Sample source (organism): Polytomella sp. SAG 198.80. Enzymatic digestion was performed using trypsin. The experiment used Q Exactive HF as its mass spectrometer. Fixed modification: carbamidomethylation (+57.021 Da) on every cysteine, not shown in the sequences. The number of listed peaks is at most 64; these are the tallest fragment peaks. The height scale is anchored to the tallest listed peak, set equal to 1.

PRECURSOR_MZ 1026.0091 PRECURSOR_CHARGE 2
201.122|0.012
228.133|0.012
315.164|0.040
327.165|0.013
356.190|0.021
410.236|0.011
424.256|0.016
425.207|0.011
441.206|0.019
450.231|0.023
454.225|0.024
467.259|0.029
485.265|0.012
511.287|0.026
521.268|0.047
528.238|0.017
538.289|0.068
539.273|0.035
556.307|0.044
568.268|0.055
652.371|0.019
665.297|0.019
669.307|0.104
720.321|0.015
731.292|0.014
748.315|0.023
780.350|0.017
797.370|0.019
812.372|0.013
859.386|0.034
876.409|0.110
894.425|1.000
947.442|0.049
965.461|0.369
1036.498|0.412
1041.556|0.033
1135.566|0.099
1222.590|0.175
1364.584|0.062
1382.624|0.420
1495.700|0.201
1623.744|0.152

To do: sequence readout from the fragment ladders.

With m/z 1026.0091 and charge 2+, the precursor has a neutral mass of 2050.004 Da.

y ions in order from the C-terminus, measured from water plus a proton (19.018):
y 454.225: +435.207 = unidentified residues
y 568.268: +114.043 = N
y 669.307: +101.039 = T
y 797.370: +128.063 = Q
y 894.425: +97.055 = P
y 965.461: +71.036 = A
y 1036.498: +71.037 = A
y 1135.566: +99.068 = V
y 1222.590: +87.024 = S
y 1382.624: +160.034 = C(+57.02)
y 1495.700: +113.076 = L/I
Difference between MH+ and the last y ion: 555.31 = unidentified residues

b series, N-terminal end first, starting from the mass of a proton (1.007):
b2 201.122: +200.115 = maybe L/I + S, or T + V; order not shown
b3 315.164: +114.042 = N
b5 485.265: +170.101 = maybe A + V, or G + L/I; order not shown
b6 556.307: +71.042 = A

Putting the steps together: (200.115 Da)N(170.101 Da)ALCSVAAPQTN(435.207 Da). This is not a full sequence. Each L may be isoleucine.

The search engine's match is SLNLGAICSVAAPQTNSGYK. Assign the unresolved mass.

SL weighs 200.116, for the gap of 200.115.
LG weighs 170.106, for the gap of 170.101.
SGYK weighs 435.212, for the gap of 435.207.
Whole peptide: calculated 2050.015 Da, measured 2050.004.

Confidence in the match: 99%
Fragment assignments:
454.225,y4
568.268,y5
669.307,y6
797.370,y7
894.425,y8
965.461,y9
1036.498,y10
1135.566,y11
1222.590,y12
1382.624,y13
1495.700,y14
201.122,b2
315.164,b3
485.265,b5
556.307,b6
780.350,y7-NH3
876.409,y8-H2O
947.442,y9-H2O
410.236,b4-H2O
467.259,b5-H2O
538.289,b6-H2O
539.273,b6-NH3
228.133,internal LN
327.165,internal PQT
356.190,internal NLGA
441.206,internal PQTN
528.238,internal PQTNS